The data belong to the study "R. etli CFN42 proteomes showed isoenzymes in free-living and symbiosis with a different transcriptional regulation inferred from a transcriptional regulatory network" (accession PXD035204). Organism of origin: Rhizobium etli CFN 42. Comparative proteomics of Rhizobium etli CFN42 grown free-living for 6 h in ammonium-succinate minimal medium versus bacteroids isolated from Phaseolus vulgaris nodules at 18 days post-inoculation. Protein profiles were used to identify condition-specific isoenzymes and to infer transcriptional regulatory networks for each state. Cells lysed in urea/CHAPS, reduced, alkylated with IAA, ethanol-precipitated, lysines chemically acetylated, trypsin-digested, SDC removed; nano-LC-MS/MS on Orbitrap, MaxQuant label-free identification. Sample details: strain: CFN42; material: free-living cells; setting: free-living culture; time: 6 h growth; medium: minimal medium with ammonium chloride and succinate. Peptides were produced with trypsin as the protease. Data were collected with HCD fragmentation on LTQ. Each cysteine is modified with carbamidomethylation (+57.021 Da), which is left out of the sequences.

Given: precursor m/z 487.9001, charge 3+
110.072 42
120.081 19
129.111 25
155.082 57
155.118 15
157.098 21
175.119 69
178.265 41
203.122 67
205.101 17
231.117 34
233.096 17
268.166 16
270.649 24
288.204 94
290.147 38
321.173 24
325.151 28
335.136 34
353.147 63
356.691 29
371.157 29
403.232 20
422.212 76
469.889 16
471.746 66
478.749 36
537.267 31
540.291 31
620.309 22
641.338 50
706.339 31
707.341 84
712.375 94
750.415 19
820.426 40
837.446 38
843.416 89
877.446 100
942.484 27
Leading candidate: EGTTMVMATHDLR
Match confidence: high
Chemical formula: C59H100N18O21S2; Monoisotopic mass: 1460.6752 Da; Mass error: +2.2 ppm; Intensity explained: 56%; Cleavages seen: 9 of 12; Protein match: Probable amino acid ABC transporter, ATP-binding protein (RHE_CH04004, Q2K338); Precursor neutral mass: 1460.678 Da; Order taken from the database: E1-T4
Assigned peaks: 110.07 = Imm-H; 175.12 = y1; 203.12 = MV-CO internal; 205.10 = TM-CO internal; 231.12 = MV internal; 233.10 = TM internal; 270.65 = y4++; 288.20 = y2; 321.17 = y5++; 356.69 = y6++; 371.16 = b4-H2O; 403.23 = y3; 422.21 = y7++; 471.75 = y8++; 537.27 = y9++; 540.29 = y4; 641.34 = y5; 712.38 = y6; 843.42 = y7; 942.48 = y8